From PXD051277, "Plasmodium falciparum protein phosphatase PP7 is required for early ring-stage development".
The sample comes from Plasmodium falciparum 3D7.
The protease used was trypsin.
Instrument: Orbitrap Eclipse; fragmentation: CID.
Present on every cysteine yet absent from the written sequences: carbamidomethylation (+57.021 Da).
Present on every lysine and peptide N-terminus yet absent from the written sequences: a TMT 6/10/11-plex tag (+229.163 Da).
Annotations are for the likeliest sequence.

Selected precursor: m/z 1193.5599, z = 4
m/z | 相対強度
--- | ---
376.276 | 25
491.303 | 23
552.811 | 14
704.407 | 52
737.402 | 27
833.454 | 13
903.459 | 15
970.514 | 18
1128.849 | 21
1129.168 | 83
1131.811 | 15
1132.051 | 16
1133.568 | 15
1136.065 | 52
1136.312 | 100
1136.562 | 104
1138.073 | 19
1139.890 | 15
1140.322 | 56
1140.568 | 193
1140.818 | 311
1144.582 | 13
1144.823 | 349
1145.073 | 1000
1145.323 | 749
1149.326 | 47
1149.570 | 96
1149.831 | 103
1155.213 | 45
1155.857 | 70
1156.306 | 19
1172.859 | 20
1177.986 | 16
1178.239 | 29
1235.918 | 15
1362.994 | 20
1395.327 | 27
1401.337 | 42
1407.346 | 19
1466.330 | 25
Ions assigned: 376.276: y(1) +K, 491.303: y(2) +D, 833.454: y(5) +NID, 970.514: y(6) +H, 903.459: b(6)
Plausible peptides:
- TSEENINYNS(+79.97)NNSNENSVQDKKS(+79.97)VEEHNIDDK - very low
- TSEENINYNS(+79.97)NNSNENS(+79.97)VQDKKSVEEHNIDDK - very low
- TSEENINYNSNNS(+79.97)NENSVQDKKS(+79.97)VEEHNIDDK - very low
- TSEENINYNS(+79.97)NNS(+79.97)NENSVQDKKSVEEHNIDDK - very low
Localization is not certain.
Neutral mass: 4770.210 Da